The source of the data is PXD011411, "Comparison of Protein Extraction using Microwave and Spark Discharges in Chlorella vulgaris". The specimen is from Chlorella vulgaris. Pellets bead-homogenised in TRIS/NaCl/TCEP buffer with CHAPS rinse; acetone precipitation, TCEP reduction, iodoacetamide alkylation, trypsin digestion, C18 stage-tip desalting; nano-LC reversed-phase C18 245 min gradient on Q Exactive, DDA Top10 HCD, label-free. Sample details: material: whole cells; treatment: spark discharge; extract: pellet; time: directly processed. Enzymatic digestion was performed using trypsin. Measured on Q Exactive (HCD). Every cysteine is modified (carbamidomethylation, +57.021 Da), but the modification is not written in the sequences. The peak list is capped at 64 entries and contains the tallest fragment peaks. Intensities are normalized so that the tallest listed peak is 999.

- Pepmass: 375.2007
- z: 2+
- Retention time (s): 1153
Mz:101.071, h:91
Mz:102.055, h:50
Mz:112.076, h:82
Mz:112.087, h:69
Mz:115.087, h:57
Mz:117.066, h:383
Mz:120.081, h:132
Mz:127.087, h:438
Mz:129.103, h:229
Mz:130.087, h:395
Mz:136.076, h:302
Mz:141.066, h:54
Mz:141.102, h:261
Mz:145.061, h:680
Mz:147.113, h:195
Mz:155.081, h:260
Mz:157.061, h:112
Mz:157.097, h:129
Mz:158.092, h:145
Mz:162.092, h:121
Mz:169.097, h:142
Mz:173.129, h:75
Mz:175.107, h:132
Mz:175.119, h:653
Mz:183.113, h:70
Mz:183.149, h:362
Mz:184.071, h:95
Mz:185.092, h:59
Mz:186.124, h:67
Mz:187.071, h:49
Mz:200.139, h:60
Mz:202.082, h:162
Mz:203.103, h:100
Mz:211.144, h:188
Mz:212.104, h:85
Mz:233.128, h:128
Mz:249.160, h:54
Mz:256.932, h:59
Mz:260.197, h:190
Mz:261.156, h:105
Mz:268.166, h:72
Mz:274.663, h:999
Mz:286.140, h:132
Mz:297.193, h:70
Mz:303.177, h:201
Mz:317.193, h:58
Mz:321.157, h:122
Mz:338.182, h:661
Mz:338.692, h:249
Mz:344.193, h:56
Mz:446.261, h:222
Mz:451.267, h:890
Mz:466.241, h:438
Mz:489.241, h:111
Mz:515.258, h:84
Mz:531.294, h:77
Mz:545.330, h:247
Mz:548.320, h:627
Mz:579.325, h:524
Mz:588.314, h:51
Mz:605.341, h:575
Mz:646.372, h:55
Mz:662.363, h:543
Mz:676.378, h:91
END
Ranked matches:
  SGGPLYR (99%)
Modified residues: none
Elemental formula: C33H52N10O10
Monoisotopic mass: 748.3868 Da
Error: +0.1 ppm
Share of listed intensity explained: 61%
Backbone bonds with an ion: 6 of 6
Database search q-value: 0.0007
From protein: Chlorophyll a-b binding protein, chloroplastic (D9Q98_008185, A0A9D4TG50)
Measured neutral mass: 748.387 Da
Peaks accounted for: 274.663 (y(4)^2) | 451.267 (y(3)) | 145.061 (b(2)) | 338.182 (y(2)) | 175.119 (y(1)) | 548.320 (y(4)) | 605.341 (y(5)) | 662.363 (y(6)) | 127.087 (GP-28 internal) | 117.066 (a(2)) | 183.149 (PL-28 internal) | 136.076 (Y immonium) | 155.081 (GP internal) | 303.177 (y(5)^2) | 211.144 (PL internal) | 202.082 (b(3)) | 158.092 (y(1)-17) | 321.157 (y(2)-17) | 184.071 (b(3)-18) | 212.104 (GGP internal) | 531.294 (y(4)-17) | 268.166 (GPL internal) | 112.087 (R-17 immonium) | 588.314 (y(5)-17)